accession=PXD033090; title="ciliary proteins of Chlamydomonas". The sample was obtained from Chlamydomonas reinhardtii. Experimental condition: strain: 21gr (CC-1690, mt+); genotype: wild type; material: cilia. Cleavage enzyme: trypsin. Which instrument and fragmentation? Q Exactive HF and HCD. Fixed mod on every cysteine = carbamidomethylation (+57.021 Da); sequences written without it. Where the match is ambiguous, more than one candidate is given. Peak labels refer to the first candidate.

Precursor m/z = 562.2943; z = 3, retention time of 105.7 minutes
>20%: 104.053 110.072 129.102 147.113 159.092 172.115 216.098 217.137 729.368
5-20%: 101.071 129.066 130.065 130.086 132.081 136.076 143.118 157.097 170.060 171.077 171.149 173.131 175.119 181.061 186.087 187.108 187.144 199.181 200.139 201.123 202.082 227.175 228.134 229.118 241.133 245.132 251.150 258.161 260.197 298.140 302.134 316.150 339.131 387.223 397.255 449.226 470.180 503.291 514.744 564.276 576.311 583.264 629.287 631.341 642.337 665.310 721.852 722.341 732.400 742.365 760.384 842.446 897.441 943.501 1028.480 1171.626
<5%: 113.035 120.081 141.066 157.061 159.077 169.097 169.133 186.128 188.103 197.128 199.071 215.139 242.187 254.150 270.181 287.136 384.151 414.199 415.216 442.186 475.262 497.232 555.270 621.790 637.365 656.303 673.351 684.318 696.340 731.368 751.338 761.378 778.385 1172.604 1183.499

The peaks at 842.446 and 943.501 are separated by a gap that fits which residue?
The step is 101.055; threonine (T) has residue mass 101.048 and matches it.

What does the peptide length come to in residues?
The peptide is 15 residues long.

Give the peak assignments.
147.113 [y1]; 260.197 [y2]; 397.255 [y3]; 642.337 [y5]; 729.368 [y6]; 842.446 [y7]; 943.501 [y8]; 1171.626 [y10]; 216.098 [b2]; 287.136 [b3]; 629.287 [b6]; 742.365 [b7]; 129.102 [y1-18]; 130.086 [y1-17]; 242.187 [y2-18]; 199.071 [b2-17]; 384.151 [b4-17]; 497.232 [b5-17]; 761.378 [b14-17^2]; 188.103 [a2]; 414.199 [internal-ANLD]; 470.180 [internal-SNMH]; 104.053 [Imm-M]; 110.072 [Imm-H]

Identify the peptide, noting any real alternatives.
TNANLDLTISNMHLK
Probability correct: 99%
Probable second peptide in the scan: MLLSDVMHENEQLK, charge 3, m/z 562.94; its peaks: 245.132 [b2]; 631.341 [y5]; 760.384 [y6]; 897.441 [y7]; 1028.480 [y8]